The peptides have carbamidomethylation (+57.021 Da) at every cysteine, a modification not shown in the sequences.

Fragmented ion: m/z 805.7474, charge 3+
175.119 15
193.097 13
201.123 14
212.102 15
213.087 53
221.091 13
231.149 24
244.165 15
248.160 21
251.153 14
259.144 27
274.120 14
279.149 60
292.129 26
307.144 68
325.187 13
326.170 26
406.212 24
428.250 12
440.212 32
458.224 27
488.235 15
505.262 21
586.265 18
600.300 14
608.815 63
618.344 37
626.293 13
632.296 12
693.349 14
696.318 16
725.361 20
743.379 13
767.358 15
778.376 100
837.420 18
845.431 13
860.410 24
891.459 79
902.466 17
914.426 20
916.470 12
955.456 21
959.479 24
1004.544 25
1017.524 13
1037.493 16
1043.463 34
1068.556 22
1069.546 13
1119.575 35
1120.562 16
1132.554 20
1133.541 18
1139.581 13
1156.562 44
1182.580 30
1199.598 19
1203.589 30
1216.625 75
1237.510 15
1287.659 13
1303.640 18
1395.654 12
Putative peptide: (carb)-KGLDWVKEEAPDILCLQETK
Conf.: 99%
Also possible: none found
Modified residues: carbamylation on the N-terminus; Calculated mass: 2414.2152 Da; Mass error: +2.2 ppm; Explained intensity: 49%; From protein: DNA repair nuclease/redox regulator APEX1 (APEX1, P27695); Taxon: Homo sapiens; Precursor neutral mass: 2414.220 Da; Order not shown by the fragments: K1-V6, K7-E9, Q17-E18, T19-K20
Fragment ions:
175.119 15 n/a
193.097 13 n/a
201.123 14 n/a
212.102 15 b2-NH3
213.087 53 internal PD
221.091 13 n/a
231.149 24 n/a
244.165 15 n/a
248.160 21 y2
251.153 14 n/a
259.144 27 n/a
274.120 14 internal LC
279.149 60 n/a
292.129 26 n/a
307.144 68 n/a
325.187 13 b3-NH3
326.170 26 internal PDI
406.212 24 n/a
428.250 12 n/a
440.212 32 b4-NH3
458.224 27 internal KEEA
488.235 15 y4-NH3
505.262 21 y4
586.265 18 n/a
600.300 14 b10++
608.815 63 y10++
618.344 37 y5
626.293 13 b5-NH3
632.296 12 n/a
693.349 14 n/a
696.318 16 n/a
725.361 20 b6-NH3
743.379 13 n/a
767.358 15 n/a
778.376 100 y6
837.420 18 y14++
845.431 13 n/a
860.410 24 n/a
891.459 79 y7
902.466 17 n/a
914.426 20 n/a
916.470 12 n/a
955.456 21 n/a
959.479 24 n/a
1004.544 25 y8
1017.524 13 n/a
1037.493 16 n/a
1043.463 34 n/a
1068.556 22 n/a
1069.546 13 n/a
1119.575 35 y9
1120.562 16 n/a
1132.554 20 n/a
1133.541 18 n/a
1139.581 13 n/a
1156.562 44 n/a
1182.580 30 b10-NH3
1199.598 19 b10
1203.589 30 n/a
1216.625 75 y10
1237.510 15 n/a
1287.659 13 y11
1303.640 18 n/a
1395.654 12 n/a

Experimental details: organism=Homo sapiens. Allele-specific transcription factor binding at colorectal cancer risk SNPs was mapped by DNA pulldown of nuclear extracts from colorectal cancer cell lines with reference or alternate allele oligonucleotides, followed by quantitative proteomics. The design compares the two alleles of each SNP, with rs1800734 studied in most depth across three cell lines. Recorded for this sample: strain: LoVo. Cleaved with trypsin. The fragmentation method was HCD.